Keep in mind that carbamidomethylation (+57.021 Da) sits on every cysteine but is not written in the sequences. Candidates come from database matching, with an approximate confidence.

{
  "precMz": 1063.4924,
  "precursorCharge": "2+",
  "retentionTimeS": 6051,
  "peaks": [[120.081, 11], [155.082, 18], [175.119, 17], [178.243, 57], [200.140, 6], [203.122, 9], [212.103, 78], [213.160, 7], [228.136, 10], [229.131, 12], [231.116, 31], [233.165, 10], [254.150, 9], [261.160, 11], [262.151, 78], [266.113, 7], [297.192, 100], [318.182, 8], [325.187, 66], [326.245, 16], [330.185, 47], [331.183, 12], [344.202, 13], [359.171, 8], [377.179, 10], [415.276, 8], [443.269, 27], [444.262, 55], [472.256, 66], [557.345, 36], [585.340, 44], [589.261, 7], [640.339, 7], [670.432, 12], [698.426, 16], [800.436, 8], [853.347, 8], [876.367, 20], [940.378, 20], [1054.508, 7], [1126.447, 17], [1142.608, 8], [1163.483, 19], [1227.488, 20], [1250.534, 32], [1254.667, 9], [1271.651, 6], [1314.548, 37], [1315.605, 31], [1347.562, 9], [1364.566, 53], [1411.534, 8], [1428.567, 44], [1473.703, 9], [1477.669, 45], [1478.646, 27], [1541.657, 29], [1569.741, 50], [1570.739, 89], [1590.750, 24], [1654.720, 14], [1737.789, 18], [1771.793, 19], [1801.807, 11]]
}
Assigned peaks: {"120.081": "imm F", "155.082": "b2", "175.119": "y1", "212.103": "b3", "228.136": "internal-GGI", "262.151": "y2", "297.192": "a4", "318.182": "internal-GIF", "325.187": "b4", "359.171": "y3-H2O", "377.179": "y3", "444.262": "a5", "472.256": "b5", "557.345": "a6", "585.340": "b6", "589.261": "y5-CH4SO", "670.432": "a7", "698.426": "b7", "876.367": "y8-CH4SO", "1126.447": "y9", "1227.488": "y10", "1250.534": "y11-CH4SO", "1364.566": "y12-CH4SO", "1411.534": "y12-NH3", "1428.567": "y12", "1541.657": "y13", "1590.750": "y14-CH4SO", "1801.807": "y15"}
Match: PGGIFLLNSTWSAEEM(ox)DSR 0.99
Chemical formula: C92H140N24O32S | Explained intensity: 55% | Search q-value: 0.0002 | Taxon: Moorella thermoacetica | Measured neutral mass: 2124.970 Da

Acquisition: Sample origin: Moorella thermoacetica ATCC 39073. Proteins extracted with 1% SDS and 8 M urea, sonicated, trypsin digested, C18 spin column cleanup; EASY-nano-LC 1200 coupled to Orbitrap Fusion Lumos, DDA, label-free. Recorded for this sample: strain: ATCC 39073. Digested with trypsin. Instrument: Orbitrap Fusion Lumos; fragmentation: HCD.